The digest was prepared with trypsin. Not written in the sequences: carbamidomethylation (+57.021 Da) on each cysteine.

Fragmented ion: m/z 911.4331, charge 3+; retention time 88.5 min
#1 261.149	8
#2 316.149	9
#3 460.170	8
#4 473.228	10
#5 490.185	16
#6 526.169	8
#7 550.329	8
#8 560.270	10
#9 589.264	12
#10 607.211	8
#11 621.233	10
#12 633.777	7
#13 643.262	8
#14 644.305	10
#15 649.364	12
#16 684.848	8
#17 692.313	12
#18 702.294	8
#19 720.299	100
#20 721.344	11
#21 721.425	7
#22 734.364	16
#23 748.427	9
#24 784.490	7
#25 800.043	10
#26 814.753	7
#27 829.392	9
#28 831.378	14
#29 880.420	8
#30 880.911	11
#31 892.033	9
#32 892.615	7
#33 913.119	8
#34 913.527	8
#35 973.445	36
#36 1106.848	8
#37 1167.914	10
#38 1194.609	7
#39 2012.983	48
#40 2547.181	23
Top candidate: VCSELMPGVPQVAVFDTAFHQTMPA
Conf.: uncertain
Fragment matches: b(5) (589.264), b(6)-18 (702.294), b(6) (720.299), y(7) (831.378), y(16)^2 (880.420), b(9) (973.445), y(19) (2012.983)